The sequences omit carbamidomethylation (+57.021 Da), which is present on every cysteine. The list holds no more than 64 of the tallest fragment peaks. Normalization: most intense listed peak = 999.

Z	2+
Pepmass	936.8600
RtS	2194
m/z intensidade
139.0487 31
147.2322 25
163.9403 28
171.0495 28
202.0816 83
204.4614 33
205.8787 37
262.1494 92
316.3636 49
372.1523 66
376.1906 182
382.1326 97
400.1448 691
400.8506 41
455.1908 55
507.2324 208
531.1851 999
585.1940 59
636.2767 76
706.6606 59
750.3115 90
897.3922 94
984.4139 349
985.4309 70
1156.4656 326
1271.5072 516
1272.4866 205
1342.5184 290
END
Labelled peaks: 531.1851 is b5, 400.1448 is b4, 1271.5072 is y11, 984.4139 is y8, 1156.4656 is y10, 1342.5184 is y12, 507.2324 is y4, 376.1906 is y3, 382.1326 is b4-H2O, 897.3922 is y7, 262.1494 is y2, 750.3115 is y6, 202.0816 is SN internal, 636.2767 is y5, 372.1523 is a4, 585.1940 is b6-NH3
What it could be:
#1 [-17.0265]-QSSNMADGDSFNEMNSR (confidence 0.99)
Precursor error: +0.2 ppm
Protein match: Armadillo repeat-containing protein 1 (ARMC1, Q9NVT9)
Protein's organism: Homo sapiens
Precursor neutral mass: 1871.705 Da
Residues whose order the peaks leave open: Q1-N4, G8-D9, S16-R17

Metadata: Material from Homo sapiens was analysed. The peptide ions were fragmented by HCD.